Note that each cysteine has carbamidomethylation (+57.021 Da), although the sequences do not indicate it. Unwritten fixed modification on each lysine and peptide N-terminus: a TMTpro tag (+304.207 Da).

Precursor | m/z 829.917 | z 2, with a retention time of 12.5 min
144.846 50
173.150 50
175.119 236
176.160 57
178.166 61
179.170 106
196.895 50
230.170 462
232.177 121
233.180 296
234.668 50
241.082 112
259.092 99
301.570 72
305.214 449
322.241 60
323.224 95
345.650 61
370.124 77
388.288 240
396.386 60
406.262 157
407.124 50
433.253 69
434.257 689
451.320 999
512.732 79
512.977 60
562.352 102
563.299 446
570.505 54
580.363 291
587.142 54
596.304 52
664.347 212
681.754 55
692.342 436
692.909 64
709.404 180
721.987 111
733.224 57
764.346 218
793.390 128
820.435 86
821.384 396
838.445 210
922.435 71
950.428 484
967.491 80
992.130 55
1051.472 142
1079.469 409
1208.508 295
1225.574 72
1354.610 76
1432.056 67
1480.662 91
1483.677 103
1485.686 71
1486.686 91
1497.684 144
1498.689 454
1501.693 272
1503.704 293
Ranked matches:
1) EEEEEEEK (very strong, 99%)
Chemical formula: C57[13C]14H113N11[15N]4O29; Calculated mass: 1657.8180 Da; Residues whose order the peaks leave open: none
Labelled peaks:
241.082 internal EE-18
259.092 internal EE
305.214 intact tag
406.262 a1
434.257 b1
451.320 y1
562.352 y2-18
563.299 b2
580.363 y2
664.347 a3
692.342 b3
709.404 y3
793.390 a4
820.435 y4-18
821.384 b4
838.445 y4
922.435 a5
950.428 b5
967.491 y5
1051.472 a6
1079.469 b6
1208.508 b7
1225.574 y7

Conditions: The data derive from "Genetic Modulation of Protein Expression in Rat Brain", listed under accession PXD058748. The origin of the sample is Rattus norvegicus. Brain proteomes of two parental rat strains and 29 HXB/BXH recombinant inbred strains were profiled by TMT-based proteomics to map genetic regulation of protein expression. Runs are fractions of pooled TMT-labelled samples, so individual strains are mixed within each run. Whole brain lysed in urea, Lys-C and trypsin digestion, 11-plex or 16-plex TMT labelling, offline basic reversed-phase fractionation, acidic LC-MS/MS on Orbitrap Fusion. The digestion used trypsin. Spectra were recorded on Orbitrap Fusion using HCD fragmentation.